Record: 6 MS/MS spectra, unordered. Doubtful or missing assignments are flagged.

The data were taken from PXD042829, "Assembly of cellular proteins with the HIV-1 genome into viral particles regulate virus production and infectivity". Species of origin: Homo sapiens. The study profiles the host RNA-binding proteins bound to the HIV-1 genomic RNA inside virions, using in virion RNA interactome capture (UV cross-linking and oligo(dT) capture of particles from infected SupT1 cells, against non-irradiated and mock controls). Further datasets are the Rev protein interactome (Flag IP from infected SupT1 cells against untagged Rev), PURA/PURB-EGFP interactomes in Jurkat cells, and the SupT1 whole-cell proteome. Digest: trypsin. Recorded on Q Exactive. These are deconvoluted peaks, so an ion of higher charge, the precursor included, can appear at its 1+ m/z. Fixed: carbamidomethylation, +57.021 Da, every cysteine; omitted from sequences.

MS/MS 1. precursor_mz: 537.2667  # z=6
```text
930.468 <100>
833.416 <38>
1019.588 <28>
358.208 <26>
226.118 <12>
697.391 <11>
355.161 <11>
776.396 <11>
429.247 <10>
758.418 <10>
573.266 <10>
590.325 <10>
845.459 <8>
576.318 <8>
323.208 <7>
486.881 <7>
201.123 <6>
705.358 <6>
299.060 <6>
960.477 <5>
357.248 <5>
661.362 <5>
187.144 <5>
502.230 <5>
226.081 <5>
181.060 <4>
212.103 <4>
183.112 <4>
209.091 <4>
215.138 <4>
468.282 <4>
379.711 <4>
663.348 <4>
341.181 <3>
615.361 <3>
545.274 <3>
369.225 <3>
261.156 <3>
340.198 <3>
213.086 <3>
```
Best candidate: FGQAATMEGIGAIGGTPPAFN[+0.9840]RAAPGAEFAPNK with an M+1 precursor
Probability: 0.65
Close rivals: FGQ[+0.9840]AATMEGIGAIGGTPPAFNRAAPGAEFAPNK with an M+1 precursor, 0.15; FGQAATMEGIGAIGGTPPAFNRAAPGAEFAPNK with an M+2 precursor, 0.05
Either deamidation, or the instrument picked a heavier isotope.
Organism: Homo sapiens
Precursor neutral mass: 3217.557 Da (M+1 peak)
Fragment assignments, assuming the first:
  212.103 internal PN
  226.118 internal APG
  261.156 y2
  340.198 y3-H2O
  341.181 y3-NH3
  355.161 internal PGAE
  358.208 y3
  429.247 y4
  502.230 internal PGAEF
  573.266 internal PGAEFA
  576.318 y5
  705.358 y6
  776.396 y7
  833.416 y8
  930.468 y9

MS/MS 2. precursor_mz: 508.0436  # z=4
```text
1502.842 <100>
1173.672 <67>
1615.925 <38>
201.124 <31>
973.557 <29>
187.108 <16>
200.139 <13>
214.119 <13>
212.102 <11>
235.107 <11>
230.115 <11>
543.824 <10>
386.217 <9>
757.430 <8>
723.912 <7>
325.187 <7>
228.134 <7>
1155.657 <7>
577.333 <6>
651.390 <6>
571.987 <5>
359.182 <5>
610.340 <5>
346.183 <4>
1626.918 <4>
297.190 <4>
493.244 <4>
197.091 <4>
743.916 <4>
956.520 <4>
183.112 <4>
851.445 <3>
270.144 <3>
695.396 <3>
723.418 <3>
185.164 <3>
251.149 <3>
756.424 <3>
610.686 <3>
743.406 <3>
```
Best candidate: SLVNLGGSKSISISVAR[+14.0157]GGGR
Probability: 0.85
Molecular formula: C85H153N29O28
Explained intensity: 79%
Organism: Homo sapiens
Precursor neutral mass: 2028.145 Da
Fragment assignments:
  183.112 b2-H2O
  187.108 internal SV
  200.139 internal NL-CO
  201.124 b2
  214.119 internal VN
  228.134 internal NL
  325.187 y10³⁺
  346.183 y4
  543.824 y11²⁺
  577.333 y18³⁺
  651.390 y13²⁺
  723.418 y15²⁺
  743.406 y16-NH3²⁺
  756.424 y8-NH3
  757.430 b16²⁺
  956.520 y10-NH3
  973.557 y10
  1155.657 y12-H2O
  1173.672 y12
  1502.842 y16
  1615.925 y17

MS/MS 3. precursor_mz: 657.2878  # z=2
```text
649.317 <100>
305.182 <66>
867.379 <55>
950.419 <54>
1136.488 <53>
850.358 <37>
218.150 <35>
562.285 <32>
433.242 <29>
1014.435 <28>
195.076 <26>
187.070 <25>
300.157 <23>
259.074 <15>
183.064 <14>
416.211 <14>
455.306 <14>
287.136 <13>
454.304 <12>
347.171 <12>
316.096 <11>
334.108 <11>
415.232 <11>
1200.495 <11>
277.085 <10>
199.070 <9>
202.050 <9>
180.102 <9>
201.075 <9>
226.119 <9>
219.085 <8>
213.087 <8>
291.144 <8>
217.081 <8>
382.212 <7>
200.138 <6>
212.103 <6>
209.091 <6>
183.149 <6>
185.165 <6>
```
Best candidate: LGEM[+15.9949]W[+31.9898]SEQSAK
Probability: 0.90
Molecular formula: C54H84N14O22S
Explained intensity: 80%
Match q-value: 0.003
Organism: Homo sapiens
Precursor neutral mass: 1312.561 Da
Fragment assignments:
  187.070 internal GE
  199.070 internal SE-H2O
  200.138 y2-H2O
  217.081 internal SE
  218.150 y2
  259.074 internal EM[+15.9949]-H2O
  277.085 internal EM[+15.9949]
  287.136 internal QSA
  300.157 b3
  305.182 y3
  316.096 internal GEM[+15.9949]-H2O
  334.108 internal GEM[+15.9949]
  415.232 y4-H2O
  416.211 y4-NH3
  433.242 y4
  562.285 y5
  649.317 y6
  850.358 y7-NH3
  867.379 y7
  950.419 y8-CH4SO
  1014.435 y8
  1136.488 y10-CH4SO
  1200.495 y10

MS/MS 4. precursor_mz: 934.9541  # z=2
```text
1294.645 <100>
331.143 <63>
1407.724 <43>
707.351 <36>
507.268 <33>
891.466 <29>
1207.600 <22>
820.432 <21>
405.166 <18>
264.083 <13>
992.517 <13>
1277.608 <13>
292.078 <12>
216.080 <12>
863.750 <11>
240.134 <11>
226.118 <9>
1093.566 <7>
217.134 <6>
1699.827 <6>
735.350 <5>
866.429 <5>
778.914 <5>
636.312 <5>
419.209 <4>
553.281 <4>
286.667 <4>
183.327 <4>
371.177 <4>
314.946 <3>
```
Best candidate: AVCMLSNTTAIAEAW[+3.9949]AR
Probability: 0.85
Molecular formula: C78H129N23O26S2
Explained intensity: 83%
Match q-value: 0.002
Precursor neutral mass: 1867.894 Da
Fragment assignments:
  264.083 internal CM-CO
  292.078 internal CM
  331.143 b3
  405.166 internal CML
  419.209 y3-NH3
  507.268 y4
  636.312 y5
  707.351 y6
  820.432 y7
  891.466 y8
  992.517 y9
  1093.566 y10
  1207.600 y11
  1277.608 y12-NH3
  1294.645 y12
  1407.724 y13

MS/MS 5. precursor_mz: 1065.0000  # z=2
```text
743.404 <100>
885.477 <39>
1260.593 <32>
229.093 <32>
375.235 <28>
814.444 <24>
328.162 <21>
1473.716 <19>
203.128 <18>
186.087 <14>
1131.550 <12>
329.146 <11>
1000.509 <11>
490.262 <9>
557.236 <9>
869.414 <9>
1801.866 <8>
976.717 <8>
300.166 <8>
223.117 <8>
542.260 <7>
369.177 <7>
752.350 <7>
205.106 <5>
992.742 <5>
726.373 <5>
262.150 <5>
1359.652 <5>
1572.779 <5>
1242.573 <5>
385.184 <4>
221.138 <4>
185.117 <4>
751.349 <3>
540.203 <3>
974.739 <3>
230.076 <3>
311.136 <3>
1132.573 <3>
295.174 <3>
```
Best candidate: [+43.0058]-GQVGGDVNVEMDAAPGVDLSR
Probability: 0.80
Precursor neutral mass: 2127.985 Da
Fragment assignments:
  229.093 b2
  230.076 internal GGD
  262.150 y2
  300.166 a3
  311.136 b3-NH3
  328.162 b3
  329.146 internal DVN
  369.177 internal PGVD
  375.235 y3
  385.184 b4
  490.262 y4
  540.203 b6-NH3
  557.236 b6
  726.373 y7-NH3
  743.404 y7
  814.444 y8
  869.414 b9
  885.477 y9
  1000.509 y10
  1131.550 y11
  1242.573 y12-H2O
  1260.593 y12
  1359.652 y13
  1473.716 y14
  1572.779 y15

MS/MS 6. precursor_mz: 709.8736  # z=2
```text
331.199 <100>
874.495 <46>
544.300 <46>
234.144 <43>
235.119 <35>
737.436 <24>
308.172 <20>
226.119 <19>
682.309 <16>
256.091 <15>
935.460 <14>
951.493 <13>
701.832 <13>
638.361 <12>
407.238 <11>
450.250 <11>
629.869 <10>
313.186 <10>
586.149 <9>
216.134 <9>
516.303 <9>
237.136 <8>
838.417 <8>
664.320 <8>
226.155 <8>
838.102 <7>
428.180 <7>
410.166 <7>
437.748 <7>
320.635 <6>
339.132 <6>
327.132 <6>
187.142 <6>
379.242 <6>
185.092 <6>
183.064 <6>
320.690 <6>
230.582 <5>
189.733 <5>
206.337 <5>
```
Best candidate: AN[+0.9840]GTTVHVGIHPSK
Probability: 0.95
Molecular formula: C61H99N19O20
Explained intensity: 64%
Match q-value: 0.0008
Precursor neutral mass: 1417.733 Da
Fragment assignments:
  185.092 internal PS
  216.134 y2-H2O
  234.144 y2
  235.119 internal HP
  237.136 internal VH
  308.172 internal GIH
  313.186 y3-H2O
  327.132 b4-H2O
  331.199 y3
  407.238 internal HVGI
  428.180 b5-H2O
  437.748 y8²⁺
  450.250 y4-H2O
  638.361 y6
  682.309 b7
  737.436 y7
  838.417 b9
  874.495 y8
  951.493 b10